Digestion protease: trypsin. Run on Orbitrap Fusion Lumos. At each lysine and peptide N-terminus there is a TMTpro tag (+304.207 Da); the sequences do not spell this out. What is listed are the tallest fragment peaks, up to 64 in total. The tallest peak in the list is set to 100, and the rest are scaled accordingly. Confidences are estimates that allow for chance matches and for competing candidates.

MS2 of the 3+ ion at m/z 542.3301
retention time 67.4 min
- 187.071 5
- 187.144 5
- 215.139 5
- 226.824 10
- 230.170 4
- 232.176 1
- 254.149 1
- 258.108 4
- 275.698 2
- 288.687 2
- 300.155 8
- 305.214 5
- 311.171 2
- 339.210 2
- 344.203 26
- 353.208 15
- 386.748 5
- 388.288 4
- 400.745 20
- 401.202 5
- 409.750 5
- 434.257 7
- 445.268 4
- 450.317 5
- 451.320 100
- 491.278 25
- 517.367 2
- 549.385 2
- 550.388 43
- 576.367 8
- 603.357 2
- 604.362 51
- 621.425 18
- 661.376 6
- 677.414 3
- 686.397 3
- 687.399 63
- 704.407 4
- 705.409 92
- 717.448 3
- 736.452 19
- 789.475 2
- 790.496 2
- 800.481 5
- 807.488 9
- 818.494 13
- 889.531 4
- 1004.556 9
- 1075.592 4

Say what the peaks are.
451.320 y1 +K, 550.388 y2 +V, 275.698 y2++, 621.425 y3 +A, 736.452 y4 +D, 807.488 y5 +A, 434.257 b1 +E, 491.278 b2 +G, 604.362 b3 +I, 705.409 b4 +T, 818.494 b5 +I, 889.531 b6 +A, 1004.556 b7 +D, 1075.592 b8 +A, 789.475 y5-H2O, 687.399 b4-H2O, 800.481 b5-H2O, 576.367 a3, 677.414 a4, 790.496 a5, 187.071 internal AD, 187.144 internal IT-CO, 215.139 internal IT, 258.108 internal ADA, 300.155 internal IAD, 401.202 internal TIAD, 305.214 intact tag

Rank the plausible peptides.
EGITIADAVK - 98%